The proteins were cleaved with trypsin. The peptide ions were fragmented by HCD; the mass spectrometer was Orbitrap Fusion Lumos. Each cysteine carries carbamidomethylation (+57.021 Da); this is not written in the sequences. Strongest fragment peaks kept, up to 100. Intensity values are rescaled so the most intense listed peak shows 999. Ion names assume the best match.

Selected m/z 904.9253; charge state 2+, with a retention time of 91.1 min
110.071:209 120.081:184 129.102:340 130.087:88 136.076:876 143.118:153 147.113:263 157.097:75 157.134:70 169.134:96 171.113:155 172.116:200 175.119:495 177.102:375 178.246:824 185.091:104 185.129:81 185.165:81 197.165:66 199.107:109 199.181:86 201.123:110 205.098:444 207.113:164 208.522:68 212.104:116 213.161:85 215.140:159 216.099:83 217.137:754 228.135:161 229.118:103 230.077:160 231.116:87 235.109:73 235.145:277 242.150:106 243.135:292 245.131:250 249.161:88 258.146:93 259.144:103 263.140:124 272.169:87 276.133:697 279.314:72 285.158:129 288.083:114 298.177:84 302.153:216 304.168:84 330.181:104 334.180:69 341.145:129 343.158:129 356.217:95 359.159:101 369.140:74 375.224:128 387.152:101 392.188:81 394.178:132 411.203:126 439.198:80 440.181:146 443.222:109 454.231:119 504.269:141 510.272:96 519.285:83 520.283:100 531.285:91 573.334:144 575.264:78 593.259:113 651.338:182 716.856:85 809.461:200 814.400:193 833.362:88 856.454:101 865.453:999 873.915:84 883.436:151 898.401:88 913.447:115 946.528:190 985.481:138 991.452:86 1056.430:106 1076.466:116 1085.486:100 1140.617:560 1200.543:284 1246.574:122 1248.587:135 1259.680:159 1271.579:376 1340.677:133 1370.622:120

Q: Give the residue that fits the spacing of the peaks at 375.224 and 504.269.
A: The gap is 129.045, which matches glutamate (E), residue mass 129.043.

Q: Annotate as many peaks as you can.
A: 120.08 = imm F, 129.10 = y1-H2O, 130.09 = y1-NH3, 136.08 = imm Y, 147.11 = y1, 177.10 = a2, 205.10 = b2, 258.15 = y2-H2O, 276.13 = b3, 288.08 = int. DGD, 343.16 = int. VADG, 375.22 = y3, 387.15 = int. DGDV, 411.20 = a4, 439.20 = b4, 440.18 = int. YFE, 504.27 = y4, 651.34 = y5, 814.40 = y6, 1200.54 = y10, 1271.58 = y11

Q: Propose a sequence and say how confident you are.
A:
#1 GFAYVADGDVYFEVEK (0.99)

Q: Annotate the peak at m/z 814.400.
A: m/z 814.400 corresponds to y6, i.e. the last 6 residues (YFEVEK), charge 1+.

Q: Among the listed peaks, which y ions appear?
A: y1, y3, y4, y5, y6, y10 and y11.

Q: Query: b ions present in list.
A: b2, b3 and b4.

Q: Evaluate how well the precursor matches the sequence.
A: Taking 904.9225 as the calculated m/z, the error equals +3.1 ppm.